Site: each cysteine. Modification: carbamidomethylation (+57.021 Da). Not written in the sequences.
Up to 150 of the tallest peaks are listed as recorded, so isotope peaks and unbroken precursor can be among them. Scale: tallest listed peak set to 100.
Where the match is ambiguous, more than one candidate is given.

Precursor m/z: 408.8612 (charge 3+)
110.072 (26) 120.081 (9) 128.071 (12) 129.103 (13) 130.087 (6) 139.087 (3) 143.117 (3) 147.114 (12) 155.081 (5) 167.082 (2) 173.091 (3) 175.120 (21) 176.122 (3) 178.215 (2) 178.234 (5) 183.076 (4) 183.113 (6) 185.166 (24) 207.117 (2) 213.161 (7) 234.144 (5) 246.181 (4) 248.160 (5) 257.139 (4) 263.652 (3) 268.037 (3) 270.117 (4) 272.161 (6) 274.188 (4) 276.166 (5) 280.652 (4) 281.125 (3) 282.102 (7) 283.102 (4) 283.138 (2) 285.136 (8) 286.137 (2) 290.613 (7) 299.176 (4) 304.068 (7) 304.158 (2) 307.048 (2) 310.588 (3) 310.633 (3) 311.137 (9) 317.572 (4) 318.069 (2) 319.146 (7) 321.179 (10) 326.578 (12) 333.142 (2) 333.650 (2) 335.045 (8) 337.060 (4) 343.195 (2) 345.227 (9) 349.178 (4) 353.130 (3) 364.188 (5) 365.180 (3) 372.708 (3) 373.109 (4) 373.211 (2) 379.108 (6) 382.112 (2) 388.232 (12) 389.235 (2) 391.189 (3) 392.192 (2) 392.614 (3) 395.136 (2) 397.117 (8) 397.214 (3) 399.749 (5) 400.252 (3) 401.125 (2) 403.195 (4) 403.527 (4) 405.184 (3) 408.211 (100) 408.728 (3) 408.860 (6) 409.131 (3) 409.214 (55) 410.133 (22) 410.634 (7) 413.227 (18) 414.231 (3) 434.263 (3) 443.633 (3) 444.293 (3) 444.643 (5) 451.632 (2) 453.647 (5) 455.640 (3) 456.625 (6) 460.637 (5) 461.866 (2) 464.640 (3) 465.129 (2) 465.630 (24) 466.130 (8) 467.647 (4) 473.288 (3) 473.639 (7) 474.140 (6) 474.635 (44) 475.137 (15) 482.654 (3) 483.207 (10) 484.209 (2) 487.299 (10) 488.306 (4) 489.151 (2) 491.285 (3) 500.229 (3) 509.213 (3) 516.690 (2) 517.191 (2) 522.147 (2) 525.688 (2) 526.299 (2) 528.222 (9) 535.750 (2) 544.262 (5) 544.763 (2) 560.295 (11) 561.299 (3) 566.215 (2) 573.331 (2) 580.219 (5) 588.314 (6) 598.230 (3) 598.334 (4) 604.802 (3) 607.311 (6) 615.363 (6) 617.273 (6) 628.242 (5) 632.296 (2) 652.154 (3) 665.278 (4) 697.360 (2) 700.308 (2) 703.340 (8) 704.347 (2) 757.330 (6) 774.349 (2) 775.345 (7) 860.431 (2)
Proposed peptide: HFENHFHTR - 0.99
PTMs: none | Elemental formula: C55H73N19O14 | Precursor error: +2.7 ppm | From protein: DnaJ homolog subfamily B member 9 (Dnajb9, Q9QYI6) | Location: 136-144
Matched peaks:
110.072  H immonium
120.081  F immonium
175.120  y1
176.122  y1 13C
207.117  y3^2+
257.139  a2
276.166  y2
280.652  y4^2+
285.136  b2
286.137  b2 13C
333.142  b5^2+
349.178  y5^2+
408.860  p^3+
413.227  y3
414.231  y3 13C
500.229  a4
528.222  b4
535.750  y8-NH3^2+
544.262  y8^2+
544.763  y8^2+ 13C
560.295  y4
561.299  y4 13C
665.278  b5
697.360  y5

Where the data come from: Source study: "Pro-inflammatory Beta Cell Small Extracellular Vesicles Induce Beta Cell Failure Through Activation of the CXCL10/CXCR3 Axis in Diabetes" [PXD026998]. The sample analysed here came from Mus musculus. Experimental condition: strain: MIN6; material: small extracellular vesicles from beta cells. The proteins underwent trypsin digestion. How were the spectra acquired? On Orbitrap Fusion Lumos, using HCD.